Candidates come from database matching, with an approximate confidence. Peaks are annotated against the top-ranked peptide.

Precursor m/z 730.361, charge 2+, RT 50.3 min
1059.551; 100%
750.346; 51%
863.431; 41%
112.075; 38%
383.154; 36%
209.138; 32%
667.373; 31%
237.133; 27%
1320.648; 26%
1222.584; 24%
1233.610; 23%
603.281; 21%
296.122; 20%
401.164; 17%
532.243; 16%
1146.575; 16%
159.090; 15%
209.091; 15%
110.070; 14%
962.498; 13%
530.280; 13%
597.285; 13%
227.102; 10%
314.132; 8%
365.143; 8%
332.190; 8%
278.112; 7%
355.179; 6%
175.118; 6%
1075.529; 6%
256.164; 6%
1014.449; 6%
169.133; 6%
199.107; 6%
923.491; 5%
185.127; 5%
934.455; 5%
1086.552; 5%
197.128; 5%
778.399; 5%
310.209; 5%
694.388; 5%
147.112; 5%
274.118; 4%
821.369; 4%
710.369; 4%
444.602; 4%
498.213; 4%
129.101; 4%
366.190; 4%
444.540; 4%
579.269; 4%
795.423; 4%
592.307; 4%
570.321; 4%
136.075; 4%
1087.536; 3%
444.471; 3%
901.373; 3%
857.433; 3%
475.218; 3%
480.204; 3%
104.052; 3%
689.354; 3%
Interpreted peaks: 112.08 -> a1, 169.13 -> int(PV-CO), 175.12 -> y1, 197.13 -> int(PV), 199.11 -> a2, 209.09 -> b2-H2O, 227.10 -> b2, 296.12 -> b3-H2O, 310.21 -> int(PVI), 314.13 -> b3, 383.15 -> b4-H2O, 401.16 -> b4, 475.22 -> y4, 480.20 -> b5-H2O, 498.21 -> b5, 530.28 -> y10^2+, 532.24 -> y5, 579.27 -> b6-H2O, 597.29 -> b6, 603.28 -> y6, 710.37 -> b7, 750.35 -> y7, 857.43 -> b8, 863.43 -> y8, 962.50 -> y9, 1059.55 -> y10, 1146.58 -> y11, 1233.61 -> y12, 1320.65 -> y13
Proposed sequence: (+42.01)-PSSSPVIFAGGQDR [0.99]
PTMs: acetylation on the N-terminus
Chemical formula: C63H98N18O22
Calculated monoisotopic mass: 1458.7103 Da
Matched intensity: 65%
Bond coverage: 11 of 13
Taxon: Homo sapiens
Observed mass: 1458.707 Da

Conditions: organism=Homo sapiens. The proteins had been digested by trypsin. Method used for fragmentation: HCD.